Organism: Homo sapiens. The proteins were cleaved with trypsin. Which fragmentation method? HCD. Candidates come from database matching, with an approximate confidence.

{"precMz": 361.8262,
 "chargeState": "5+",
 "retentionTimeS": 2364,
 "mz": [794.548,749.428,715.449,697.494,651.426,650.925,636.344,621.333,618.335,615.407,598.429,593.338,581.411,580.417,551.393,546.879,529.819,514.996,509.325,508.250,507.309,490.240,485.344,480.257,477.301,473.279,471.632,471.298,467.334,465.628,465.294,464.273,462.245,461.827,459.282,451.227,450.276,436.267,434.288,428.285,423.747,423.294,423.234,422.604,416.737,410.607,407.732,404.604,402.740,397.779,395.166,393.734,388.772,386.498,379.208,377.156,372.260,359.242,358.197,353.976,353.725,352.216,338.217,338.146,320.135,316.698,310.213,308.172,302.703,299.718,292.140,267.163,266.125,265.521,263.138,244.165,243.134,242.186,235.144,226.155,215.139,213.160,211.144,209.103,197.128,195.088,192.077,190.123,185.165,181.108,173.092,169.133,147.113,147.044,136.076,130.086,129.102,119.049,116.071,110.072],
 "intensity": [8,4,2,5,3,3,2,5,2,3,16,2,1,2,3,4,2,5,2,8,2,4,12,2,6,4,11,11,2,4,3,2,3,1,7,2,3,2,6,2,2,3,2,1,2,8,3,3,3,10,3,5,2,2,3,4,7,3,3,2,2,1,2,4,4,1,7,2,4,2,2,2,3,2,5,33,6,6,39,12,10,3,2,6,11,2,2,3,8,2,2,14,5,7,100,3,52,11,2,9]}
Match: YVLEAHGLKPVILKPK
Est. probability: 0.99
Modifications: none; Molecular formula: C87H145N21O20; Theoretical neutral mass: 1804.0975 Da; Error: -1.6 ppm; Share of listed intensity explained: 74%; Source protein: Histidine ammonia-lyase (HAL, P42357)
Fragment annotation: imm. Y = 136.076 | y(1)-H2O+ = 129.102 | a(2)+ = 235.144 | y(2)+ = 244.165 | y(5)+ = 598.429 | internal PV-CO = 169.133 | y(4)+ = 485.344 | y(2)-H2O+ = 226.155 | internal PV = 197.128 | internal LE-CO = 215.139 | y(7)++ = 397.779 | imm. H = 110.072 | internal VL-CO = 185.165 | y(11)+++ = 410.607 | y(7)+ = 794.548 | y(3)+ = 372.260 | internal PVI = 310.213 | internal AH = 209.103 | y(12)+++ = 434.288 | y(13)+++ = 477.301 | internal LK = 242.186 | internal LE = 243.134 | b(2)+ = 263.138 | y(1)+ = 147.113 | y(14)+++ = 514.996 | y(6)+ = 697.494 | y(10)++ = 546.879 | internal EAH-H2O = 320.135 | internal EAH = 338.146 | y(11)++ = 615.407 | internal PVILK = 551.393 | internal EAHG = 395.166 | y(12)++ isotope = 651.426 | internal AHG = 266.125 | internal VL = 213.160 | y(12)++ = 650.925 | internal PVIL = 423.294 | y(1)-NH3+ = 130.086 | internal AHGL = 379.208 | y(4)-H2O+ = 467.334 | internal HG = 195.088 | internal HGLK = 436.267 | internal AH-CO = 181.108 | internal HGL = 308.172 | y(7)+++ = 265.521 | internal LEAH = 451.227 | y(5)++ = 299.718 | y(13)++ = 715.449 | y(8)++ = 461.827